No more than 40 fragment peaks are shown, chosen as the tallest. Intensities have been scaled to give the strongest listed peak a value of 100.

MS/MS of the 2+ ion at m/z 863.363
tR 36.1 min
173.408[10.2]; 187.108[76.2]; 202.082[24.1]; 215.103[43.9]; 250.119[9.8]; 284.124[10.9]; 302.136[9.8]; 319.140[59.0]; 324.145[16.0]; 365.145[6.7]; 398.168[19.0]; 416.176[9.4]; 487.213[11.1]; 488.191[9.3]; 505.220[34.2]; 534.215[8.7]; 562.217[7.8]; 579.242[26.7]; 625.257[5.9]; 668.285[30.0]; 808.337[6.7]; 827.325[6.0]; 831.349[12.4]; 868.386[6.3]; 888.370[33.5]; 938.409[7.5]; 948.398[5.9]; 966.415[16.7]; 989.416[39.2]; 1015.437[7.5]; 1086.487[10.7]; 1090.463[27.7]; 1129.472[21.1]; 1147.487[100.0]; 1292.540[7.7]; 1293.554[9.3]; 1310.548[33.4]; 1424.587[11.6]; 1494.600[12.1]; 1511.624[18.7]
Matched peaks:
  319.14 y2+ +HY
  505.22 y3+ +W
  668.29 y4+ +Y
  831.35 y5+ +Y
  888.37 y6+ +G
  989.42 y7+ +T
  1090.46 y8+ +T
  1147.49 y9+ +G
  1310.55 y10+ +Y
  1424.59 y11+ +N
  1511.62 y12+ +S
  215.10 b2+ +DV
  302.14 b3+ +S
  416.18 b4+ +N
  579.24 b5+ +Y
  487.21 y3-H2O+
  1129.47 y9-H2O+
  1292.54 y10-H2O+
  1494.60 y12-NH3+
  284.12 b3-H2O+
  398.17 b4-H2O+
  562.22 b5-NH3+
  187.11 a2+
  202.08 int. SN
  324.15 int. WH
  365.15 int. SNY
  1293.55 y10-H2O+ 13C
Best match: DVSNYGTTGYYWHY
Reliability: confident
Modifications: none | Elemental formula: C81H100N18O25 | Matched intensity: 86% | Backbone bonds with an ion: 11 of 13 | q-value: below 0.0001 | Protein's organism: Ferrimicrobium acidiphilum | Observed mass: 1724.711 Da | Peptide ends: one end was not made by the enzyme | Order taken from the database: D1-V2, H13-Y14

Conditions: The specimen is from Ferrimicrobium acidiphilum DSM 19497. Sample conditions: strain: DSM 19497; material: cells. For digestion, trypsin was used. Peptides were fragmented with HCD and the spectra were recorded on Orbitrap Fusion.